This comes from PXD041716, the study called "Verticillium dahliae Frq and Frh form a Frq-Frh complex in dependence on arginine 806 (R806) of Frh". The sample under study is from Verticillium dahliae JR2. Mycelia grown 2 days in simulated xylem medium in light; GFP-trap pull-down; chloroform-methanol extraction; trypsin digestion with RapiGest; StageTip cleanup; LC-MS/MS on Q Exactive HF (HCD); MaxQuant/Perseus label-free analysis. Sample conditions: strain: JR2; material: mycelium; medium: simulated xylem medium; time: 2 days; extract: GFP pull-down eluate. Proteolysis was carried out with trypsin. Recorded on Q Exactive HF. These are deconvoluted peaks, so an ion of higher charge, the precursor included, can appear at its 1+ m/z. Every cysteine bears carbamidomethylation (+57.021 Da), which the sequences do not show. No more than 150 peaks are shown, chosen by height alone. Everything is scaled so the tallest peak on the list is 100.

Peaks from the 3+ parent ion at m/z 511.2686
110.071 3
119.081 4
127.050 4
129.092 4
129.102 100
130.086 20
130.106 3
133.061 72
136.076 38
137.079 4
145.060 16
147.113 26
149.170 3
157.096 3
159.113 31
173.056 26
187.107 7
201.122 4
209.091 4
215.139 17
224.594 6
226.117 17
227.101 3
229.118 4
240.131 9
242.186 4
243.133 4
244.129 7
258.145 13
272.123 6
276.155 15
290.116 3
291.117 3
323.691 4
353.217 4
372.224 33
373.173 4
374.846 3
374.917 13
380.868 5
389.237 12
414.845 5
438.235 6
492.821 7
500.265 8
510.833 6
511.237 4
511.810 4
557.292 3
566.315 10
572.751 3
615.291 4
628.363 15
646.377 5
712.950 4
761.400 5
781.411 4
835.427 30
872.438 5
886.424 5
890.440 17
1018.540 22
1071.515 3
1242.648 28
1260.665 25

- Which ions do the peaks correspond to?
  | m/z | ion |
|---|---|
| 129.102 | y1-H2O |
| 130.086 | y1-NH3 |
| 130.106 | y1-H2O+i |
| 145.060 | a2 |
| 147.113 | y1 |
| 173.056 | b2 |
| 244.129 | a3 |
| 258.145 | y2-H2O |
| 272.123 | b3 |
| 276.155 | y2 |
| 323.691 | y5^2 |
| 373.173 | int. KED |
| 389.237 | y3 |
| 566.315 | y9^2 |
| 628.363 | y5-H2O |
| 646.377 | y5 |
| 761.400 | y6 |
| 872.438 | y7-H2O |
| 886.424 | b8 |
| 890.440 | y7 |
| 1018.540 | y8 |
| 1242.648 | y10-H2O |
| 1260.665 | y10 |

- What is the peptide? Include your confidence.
    DGVELKEDEKLEK (0.99)

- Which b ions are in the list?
  b2, b3 and b8.

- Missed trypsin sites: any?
  2 missed, following K6 and K10.

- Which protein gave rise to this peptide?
  Proteasome subunit beta (BJF96_g2146, A0A2J8CBR0), residues 247 to 259.